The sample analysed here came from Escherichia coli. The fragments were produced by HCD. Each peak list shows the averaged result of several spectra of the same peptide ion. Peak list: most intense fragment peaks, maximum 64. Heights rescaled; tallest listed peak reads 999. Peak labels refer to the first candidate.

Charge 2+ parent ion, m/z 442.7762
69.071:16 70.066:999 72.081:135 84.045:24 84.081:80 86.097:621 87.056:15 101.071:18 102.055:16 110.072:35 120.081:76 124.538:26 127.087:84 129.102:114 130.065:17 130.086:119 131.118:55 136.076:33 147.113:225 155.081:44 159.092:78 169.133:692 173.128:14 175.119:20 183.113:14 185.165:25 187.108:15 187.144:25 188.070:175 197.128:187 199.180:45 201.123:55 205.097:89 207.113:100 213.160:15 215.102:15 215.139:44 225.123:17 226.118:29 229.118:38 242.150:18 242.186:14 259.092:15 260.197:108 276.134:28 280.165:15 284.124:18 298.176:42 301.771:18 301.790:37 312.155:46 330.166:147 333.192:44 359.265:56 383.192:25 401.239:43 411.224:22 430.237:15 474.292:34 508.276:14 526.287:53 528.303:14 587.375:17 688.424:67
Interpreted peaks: imm. P = 70.07, imm. V = 72.08, imm. K-NH3 = 84.08, imm. L/I = 86.10, y1-H2O = 129.10, y1-NH3 = 130.09, y1 = 147.11, a2 = 169.13, int VT-CO = 173.13, int VT-H2O = 183.11, int VI-CO = 185.17, int DV-CO = 187.11, int TL-CO = 187.14, b2 = 197.13, int VT = 201.12, int VI = 213.16, int DV = 215.10, int TL = 215.14, int LD = 229.12, y2-H2O = 242.19, y2 = 260.20, b3-H2O = 280.17, b3 = 298.18, int TLD-H2O = 312.16, int TLD = 330.17, y3 = 359.27, y4 = 474.29, b5-H2O = 508.28, b5 = 526.29, y5 = 587.38, y6 = 688.42
Putative peptide: PVTLDVIK
ID confidence: 0.99
Mods: none
Chemical formula: C41H73N9O12
Calculated monoisotopic mass: 883.5379 Da
Intensity explained: 76%
Backbone bonds with an ion: 6 of 7
From protein: Sensor histidine kinase RcsC (rcsC, P0DMC5)
Protein's organism: Escherichia coli
Residues the ladder does not order: P1-V2